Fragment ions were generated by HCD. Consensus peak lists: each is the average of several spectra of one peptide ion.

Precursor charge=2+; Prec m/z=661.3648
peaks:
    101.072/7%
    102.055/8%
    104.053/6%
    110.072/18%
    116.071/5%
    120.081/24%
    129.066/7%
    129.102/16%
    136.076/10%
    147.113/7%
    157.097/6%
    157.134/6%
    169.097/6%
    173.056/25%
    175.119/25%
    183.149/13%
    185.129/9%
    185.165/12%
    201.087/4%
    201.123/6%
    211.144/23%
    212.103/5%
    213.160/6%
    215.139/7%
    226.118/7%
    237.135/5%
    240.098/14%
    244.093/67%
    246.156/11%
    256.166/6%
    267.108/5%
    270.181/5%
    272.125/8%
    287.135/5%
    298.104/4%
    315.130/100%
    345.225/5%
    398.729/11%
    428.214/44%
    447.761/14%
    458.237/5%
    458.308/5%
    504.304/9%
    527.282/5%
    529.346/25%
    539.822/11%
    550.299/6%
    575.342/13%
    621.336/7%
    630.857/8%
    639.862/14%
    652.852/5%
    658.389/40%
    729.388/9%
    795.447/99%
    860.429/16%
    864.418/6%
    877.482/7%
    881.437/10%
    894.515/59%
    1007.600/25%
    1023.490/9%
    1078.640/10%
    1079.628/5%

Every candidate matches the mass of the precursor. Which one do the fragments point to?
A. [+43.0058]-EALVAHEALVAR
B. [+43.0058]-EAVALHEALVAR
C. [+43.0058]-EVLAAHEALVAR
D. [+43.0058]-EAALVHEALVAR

Select D ([+43.0058]-EAALVHEALVAR).

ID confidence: high
Explained peaks:
- 175.12: y1
- 246.16: y2
- 345.23: y3
- 458.31: y4
- 529.35: y5
- 658.39: y6
- 795.45: y7
- 894.52: y8
- 447.76: y8 2+
- 1007.60: y9
- 504.30: y9 2+
- 1078.64: y10
- 539.82: y10 2+
- 575.34: y11 2+
- 173.06: b1
- 244.09: b2
- 315.13: b3
- 428.21: b4
- 527.28: b5
- 864.42: b8
- 877.48: y8-NH3
- 287.14: a3
- 652.85: precursor-NH3 2+
- 157.13: internal AL-CO
- 185.13: internal AL
- 185.17: internal LV-CO
- 201.09: internal EA
- 213.16: internal LV
- 237.14: internal VH
- 256.17: internal AAL
- 267.11: internal HE
- 102.06: imm E
- 110.07: imm H
- 1079.63: y10 13C